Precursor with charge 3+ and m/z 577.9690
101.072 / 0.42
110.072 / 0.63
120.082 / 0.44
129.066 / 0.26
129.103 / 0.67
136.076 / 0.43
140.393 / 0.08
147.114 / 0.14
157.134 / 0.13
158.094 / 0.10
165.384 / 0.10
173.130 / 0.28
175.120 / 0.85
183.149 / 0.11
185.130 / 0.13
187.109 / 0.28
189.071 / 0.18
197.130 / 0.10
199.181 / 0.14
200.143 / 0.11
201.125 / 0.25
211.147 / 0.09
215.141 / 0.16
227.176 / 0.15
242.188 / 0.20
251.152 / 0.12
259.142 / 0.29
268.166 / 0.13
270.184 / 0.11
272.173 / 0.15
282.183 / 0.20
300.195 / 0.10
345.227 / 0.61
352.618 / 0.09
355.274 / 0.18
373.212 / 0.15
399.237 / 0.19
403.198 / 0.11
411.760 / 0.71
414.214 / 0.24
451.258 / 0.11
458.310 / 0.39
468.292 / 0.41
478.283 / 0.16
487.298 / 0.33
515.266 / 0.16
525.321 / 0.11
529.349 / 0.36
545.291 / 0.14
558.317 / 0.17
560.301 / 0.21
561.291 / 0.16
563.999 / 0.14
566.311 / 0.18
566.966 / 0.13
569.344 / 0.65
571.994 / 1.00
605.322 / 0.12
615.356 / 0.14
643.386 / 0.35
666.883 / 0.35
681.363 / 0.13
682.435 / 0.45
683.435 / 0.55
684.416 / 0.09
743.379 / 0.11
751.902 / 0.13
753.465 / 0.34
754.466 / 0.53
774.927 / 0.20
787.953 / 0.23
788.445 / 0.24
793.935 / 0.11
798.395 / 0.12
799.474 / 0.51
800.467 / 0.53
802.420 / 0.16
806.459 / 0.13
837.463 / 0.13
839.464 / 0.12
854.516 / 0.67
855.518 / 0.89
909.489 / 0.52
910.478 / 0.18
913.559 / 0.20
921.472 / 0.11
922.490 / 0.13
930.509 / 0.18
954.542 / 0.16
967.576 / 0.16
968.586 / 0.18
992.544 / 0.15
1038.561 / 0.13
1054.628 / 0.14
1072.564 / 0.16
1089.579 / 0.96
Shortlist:
#1 GATYLHPADYNALAVR | 0.99
Mods: none
Formula: C78H118N22O23
Calculated mass: 1730.8740 Da
Share of listed intensity explained: 26%
Cleavages seen: 10 of 15
Precursor neutral mass: 1730.885 Da
Peak assignments:
- y1, 175.120
- y3, 345.227
- y4, 458.310
- y5, 529.349
- y6, 643.386
- y7, 806.459
- y8, 921.472
- y10, 1089.579
- y10^2, 545.291
- y13^2, 751.902
- y14^2, 802.420
- b2, 129.066
- y1-17, 158.094
- y10-17, 1072.564
- y13-17^2, 743.379
- a2, 101.072
- YLH internal, 414.214
- TYLH internal, 515.266
- imm(H), 110.072
- imm(Y), 136.076
Another precursor seems to contribute: VSITAITPVPR (2+, m/z 577.35): b2 187.109, y2 272.173, b3 300.195, y4 468.292, y5 569.344, y7 753.465, y8 854.516, y10 1054.628

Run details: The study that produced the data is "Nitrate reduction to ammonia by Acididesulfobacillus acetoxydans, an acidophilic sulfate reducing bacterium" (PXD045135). Sample species: Acididesulfobacillus acetoxydans. Experimental condition: strain: DSM 29876; material: cells; medium: anoxic basal medium with glycerol and yeast extract; time: mid-exponential phase; treatment: nitrate as electron acceptor (20 mM nitrate). The protease used was trypsin. Fragmentation by HCD; spectra measured on Orbitrap Exploris 480.